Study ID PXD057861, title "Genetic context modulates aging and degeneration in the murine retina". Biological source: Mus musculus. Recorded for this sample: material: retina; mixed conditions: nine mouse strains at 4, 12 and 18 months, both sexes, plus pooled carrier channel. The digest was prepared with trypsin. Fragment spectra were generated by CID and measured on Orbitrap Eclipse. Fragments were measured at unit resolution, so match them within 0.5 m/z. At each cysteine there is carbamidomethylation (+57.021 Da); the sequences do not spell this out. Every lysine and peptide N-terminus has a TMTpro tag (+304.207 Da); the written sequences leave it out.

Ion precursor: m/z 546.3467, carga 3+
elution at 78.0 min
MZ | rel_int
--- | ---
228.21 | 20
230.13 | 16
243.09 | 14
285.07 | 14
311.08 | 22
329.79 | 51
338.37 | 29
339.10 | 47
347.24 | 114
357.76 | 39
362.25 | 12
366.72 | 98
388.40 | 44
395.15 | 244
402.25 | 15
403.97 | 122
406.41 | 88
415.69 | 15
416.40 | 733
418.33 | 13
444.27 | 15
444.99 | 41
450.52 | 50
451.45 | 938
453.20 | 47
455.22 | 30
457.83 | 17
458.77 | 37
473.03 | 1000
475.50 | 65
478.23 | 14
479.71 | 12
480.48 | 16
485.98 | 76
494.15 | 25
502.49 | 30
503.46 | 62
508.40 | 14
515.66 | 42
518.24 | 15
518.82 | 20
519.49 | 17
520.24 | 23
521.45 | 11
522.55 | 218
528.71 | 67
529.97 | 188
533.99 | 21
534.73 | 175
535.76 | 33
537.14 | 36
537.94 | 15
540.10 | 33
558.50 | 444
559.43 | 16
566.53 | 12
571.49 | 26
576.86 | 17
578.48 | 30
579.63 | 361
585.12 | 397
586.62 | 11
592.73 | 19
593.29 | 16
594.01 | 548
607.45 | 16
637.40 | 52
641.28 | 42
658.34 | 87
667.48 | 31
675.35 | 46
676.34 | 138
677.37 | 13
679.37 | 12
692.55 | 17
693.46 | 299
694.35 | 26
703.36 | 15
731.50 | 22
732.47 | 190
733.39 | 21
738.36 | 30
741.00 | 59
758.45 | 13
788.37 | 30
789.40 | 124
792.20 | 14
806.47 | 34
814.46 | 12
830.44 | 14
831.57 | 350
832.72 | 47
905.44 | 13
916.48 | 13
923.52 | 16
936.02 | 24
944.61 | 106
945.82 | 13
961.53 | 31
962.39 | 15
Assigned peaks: 451.45 -> y1 +K | 522.55 -> y2 +A | 579.63 -> y3 +G | 693.46 -> y4 +N | 347.24 -> y4^2 | 806.47 -> y5 +I | 403.97 -> y5^2 | 503.46 -> b2 +VV | 732.47 -> b4 +TQ | 831.57 -> b5 +V | 416.40 -> b5^2 | 944.61 -> b6 +I | 473.03 -> b6^2 | 529.97 -> b7^2 +N | 558.50 -> b8^2 +G | 594.01 -> b9^2 +A | 676.34 -> y4-17 | 585.12 -> b9-18^2 | 677.37 -> y4-17+i | 694.35 -> y4+i | 733.39 -> b4+i | 832.72 -> b5+i
Call: VVTQVINGAK
Estimated probability: 99%
PTMs: only the fixed ones | Monoisotopic mass: 1636.0169 Da | Precursor mass error: +0.8 ppm | Intensity explained: 70% | Bond coverage: 7 of 9 | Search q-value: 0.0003 | Order taken from the database: V1-V2, T3-Q4